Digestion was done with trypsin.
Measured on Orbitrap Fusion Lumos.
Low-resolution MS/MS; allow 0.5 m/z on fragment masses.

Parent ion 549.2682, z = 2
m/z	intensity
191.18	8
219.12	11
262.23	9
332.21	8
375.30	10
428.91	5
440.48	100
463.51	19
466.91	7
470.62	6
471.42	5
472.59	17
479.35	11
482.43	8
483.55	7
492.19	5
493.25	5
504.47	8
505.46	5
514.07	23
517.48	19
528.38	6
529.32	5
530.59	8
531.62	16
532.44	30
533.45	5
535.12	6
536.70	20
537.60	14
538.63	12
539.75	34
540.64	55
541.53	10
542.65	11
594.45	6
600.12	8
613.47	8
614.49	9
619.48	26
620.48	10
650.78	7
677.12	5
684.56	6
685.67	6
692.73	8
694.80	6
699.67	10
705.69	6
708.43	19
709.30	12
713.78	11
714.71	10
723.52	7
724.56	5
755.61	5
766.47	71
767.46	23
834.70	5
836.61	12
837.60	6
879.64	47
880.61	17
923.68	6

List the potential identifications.
AFIM(+15.99)DELSR
Assignment confidence: 99%

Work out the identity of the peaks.
440.48 y7^2, 766.47 y6, 540.64 parent-18^2, 879.64 y7, 619.48 y5, 767.46 y6 13C, 514.07 y8^2, 880.61 y7 13C, 836.61 b7, 479.35 b4, 219.12 b2, 375.30 y3, 620.48 y5 13C, 262.23 y2, 504.47 y4, 191.18 a2, 332.21 b3, 723.52 b6, 923.68 b8, 837.60 b7 13C, 594.45 b5

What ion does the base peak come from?
m/z 440.48 is y7^2: the last 7 residues (IMDELSR), charge 2+.

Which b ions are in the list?
b2, b3, b4, b5, b6, b7 and b8.

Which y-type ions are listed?
y2, y3, y4, y5, y6, y7 and y8.